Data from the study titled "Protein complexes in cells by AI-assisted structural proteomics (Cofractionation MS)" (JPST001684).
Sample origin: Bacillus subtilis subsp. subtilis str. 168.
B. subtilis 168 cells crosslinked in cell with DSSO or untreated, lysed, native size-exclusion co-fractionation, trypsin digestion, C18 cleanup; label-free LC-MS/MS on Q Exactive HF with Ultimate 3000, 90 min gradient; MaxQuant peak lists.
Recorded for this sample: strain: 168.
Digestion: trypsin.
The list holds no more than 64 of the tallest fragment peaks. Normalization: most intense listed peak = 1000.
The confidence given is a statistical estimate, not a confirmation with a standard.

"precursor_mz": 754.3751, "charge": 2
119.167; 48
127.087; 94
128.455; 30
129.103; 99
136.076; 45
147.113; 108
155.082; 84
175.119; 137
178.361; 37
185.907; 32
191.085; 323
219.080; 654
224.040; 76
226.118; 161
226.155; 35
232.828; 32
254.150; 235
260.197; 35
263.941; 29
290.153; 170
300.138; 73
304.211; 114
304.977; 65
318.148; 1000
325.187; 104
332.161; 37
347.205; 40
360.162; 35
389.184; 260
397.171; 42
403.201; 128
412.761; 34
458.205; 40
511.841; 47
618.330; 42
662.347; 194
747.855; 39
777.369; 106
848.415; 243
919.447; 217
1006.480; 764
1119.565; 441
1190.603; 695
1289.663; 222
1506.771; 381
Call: M(ox)AVALSAADSVETAR [99%]
Elemental formula: C61H106N18O24S | Calculated mass: 1506.7348 Da | Error: +0.6 ppm | Share of listed intensity explained: 76% | Backbone bonds with an ion: 10 of 14 | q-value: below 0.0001 | Taxon: Bacillus subtilis | Residues the ladder does not order: M1-A2, S10-E12, T13-A14
Matched peaks:
m/z 175.119: y1
m/z 347.205: y3
m/z 662.347: y6
m/z 777.369: y7
m/z 848.415: y8
m/z 919.447: y9
m/z 1006.480: y10
m/z 1119.565: y11
m/z 1190.603: y12
m/z 1289.663: y13
m/z 219.080: b2
m/z 318.148: b3
m/z 389.184: b4
m/z 155.082: b2-CH4SO
m/z 254.150: b3-CH4SO
m/z 300.138: b3-H2O
m/z 325.187: b4-CH4SO
m/z 191.085: a2
m/z 290.153: a3